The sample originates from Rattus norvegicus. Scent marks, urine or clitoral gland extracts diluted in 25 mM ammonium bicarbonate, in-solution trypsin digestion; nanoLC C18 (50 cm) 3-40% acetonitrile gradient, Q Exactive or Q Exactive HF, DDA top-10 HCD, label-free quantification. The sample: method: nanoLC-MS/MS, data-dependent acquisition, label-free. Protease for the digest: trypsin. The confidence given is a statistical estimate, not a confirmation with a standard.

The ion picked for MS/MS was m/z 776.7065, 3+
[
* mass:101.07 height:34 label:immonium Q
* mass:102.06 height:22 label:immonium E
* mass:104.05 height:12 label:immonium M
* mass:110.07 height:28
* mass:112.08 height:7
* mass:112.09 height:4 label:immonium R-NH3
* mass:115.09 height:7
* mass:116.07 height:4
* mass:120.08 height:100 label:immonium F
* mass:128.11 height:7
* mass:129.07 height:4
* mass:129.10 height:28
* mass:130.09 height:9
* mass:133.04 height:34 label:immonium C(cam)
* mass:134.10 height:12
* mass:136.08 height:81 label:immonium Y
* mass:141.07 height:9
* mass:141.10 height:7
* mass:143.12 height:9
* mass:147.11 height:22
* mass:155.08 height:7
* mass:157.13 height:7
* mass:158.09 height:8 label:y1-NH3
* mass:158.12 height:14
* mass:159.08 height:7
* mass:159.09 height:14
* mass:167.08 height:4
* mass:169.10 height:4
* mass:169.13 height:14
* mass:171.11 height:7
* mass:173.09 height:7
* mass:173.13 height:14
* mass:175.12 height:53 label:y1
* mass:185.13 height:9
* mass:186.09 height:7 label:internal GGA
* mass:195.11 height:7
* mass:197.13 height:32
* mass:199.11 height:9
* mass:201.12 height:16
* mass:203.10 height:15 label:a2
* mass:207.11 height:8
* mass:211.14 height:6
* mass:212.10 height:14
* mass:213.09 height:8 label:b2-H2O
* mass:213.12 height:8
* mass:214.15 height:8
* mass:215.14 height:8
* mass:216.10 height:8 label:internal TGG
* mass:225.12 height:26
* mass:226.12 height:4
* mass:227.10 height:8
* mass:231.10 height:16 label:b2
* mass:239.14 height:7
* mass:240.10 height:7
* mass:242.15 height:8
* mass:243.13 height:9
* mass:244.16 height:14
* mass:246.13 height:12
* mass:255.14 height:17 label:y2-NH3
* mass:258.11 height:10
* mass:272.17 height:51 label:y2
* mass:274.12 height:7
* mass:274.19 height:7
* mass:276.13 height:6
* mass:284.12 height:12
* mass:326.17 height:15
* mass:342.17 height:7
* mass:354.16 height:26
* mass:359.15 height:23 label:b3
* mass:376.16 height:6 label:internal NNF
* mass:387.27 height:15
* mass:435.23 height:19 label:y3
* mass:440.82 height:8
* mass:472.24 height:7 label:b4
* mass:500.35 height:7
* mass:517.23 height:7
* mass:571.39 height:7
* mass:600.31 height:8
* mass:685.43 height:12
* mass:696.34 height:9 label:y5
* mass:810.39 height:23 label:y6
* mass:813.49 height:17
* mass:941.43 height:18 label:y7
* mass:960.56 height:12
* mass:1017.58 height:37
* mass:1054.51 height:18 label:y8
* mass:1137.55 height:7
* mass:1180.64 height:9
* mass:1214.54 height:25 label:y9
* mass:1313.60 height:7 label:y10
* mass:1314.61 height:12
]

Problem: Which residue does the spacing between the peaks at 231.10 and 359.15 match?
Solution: The match is glutamine (Q): gap 128.05, residue mass 128.06.

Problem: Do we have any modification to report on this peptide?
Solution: Yes, the following: carbamidomethylation on C13.

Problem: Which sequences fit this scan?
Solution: TEQLATGGASVVC(cam)LMNNFYPR
Chance of being right: 0.99

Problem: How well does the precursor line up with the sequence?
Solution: Since the calculated m/z is 776.7086, the error works out to -2.6 ppm.

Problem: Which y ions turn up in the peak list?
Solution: y1, y2, y3, y5, y6, y7, y8, y9 and y10.

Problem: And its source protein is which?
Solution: Ig kappa chain C region, B allele (P01835), residues 14 to 34; number of other genes with the same peptide: 3.